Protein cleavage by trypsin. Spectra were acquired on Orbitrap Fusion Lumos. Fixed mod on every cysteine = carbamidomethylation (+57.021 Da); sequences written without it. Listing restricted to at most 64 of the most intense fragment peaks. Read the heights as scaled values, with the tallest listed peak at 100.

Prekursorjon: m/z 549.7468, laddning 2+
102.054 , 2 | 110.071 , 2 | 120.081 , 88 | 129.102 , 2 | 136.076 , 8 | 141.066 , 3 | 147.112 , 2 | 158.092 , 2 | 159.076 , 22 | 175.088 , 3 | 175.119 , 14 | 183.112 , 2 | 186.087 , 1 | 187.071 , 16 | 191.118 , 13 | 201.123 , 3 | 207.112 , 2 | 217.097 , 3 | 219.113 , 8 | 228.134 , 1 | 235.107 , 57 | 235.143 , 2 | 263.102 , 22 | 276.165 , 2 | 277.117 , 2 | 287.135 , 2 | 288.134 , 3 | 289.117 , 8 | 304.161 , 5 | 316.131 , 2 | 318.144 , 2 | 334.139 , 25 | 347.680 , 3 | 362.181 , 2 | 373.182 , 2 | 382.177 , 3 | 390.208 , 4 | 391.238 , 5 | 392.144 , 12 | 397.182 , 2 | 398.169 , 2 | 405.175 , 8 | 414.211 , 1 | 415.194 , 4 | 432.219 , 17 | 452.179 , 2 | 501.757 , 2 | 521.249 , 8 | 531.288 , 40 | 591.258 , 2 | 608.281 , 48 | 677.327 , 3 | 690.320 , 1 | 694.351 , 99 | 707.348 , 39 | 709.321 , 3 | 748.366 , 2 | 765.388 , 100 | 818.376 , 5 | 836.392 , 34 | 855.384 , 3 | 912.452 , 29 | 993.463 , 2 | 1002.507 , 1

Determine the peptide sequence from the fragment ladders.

A precursor at m/z 549.7468 with charge 2+ means a neutral mass of 1097.479 Da.

y series, read from the C-terminus, beginning at water plus a proton (19.018):
y1 175.119: +156.101 = R
y2 276.165: +101.046 = T
y3 390.208: +114.043 = N
y4 521.249: +131.041 = M
y5 608.281: +87.032 = S
y6 707.348: +99.067 = V
y7 836.392: +129.044 = E
Taking the last y ion from MH+ leaves 262.09 = a mass that would fit D + F, or M + M

Starting from a proton (1.007), the b series reads from the N-terminus:
b2 263.102: +262.095 = a mass that would fit D + F, or M + M
b3 392.144: +129.042 = E

That gives (262.095 Da)EVSMNTR; these steps do not settle the rest.

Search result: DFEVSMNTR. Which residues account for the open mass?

- DF: calculated 262.095, observed 262.095
Whole peptide: calculated 1097.481 Da, measured 1097.479.

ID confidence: very strong, 99%
What each peak is: 175.119 is y1 +R, 276.165 is y2 +T, 390.208 is y3 +N, 521.249 is y4 +M, 608.281 is y5 +S, 707.348 is y6 +V, 836.392 is y7 +E, 263.102 is b2 +DF, 392.144 is b3 +E, 158.092 is y1-NH3, 373.182 is y3-NH3, 591.258 is y5-NH3, 690.320 is y6-NH3, 818.376 is y7-H2O, 235.107 is a2, 277.117 is internal-FE, 102.054 is imm(E), 120.081 is imm(F)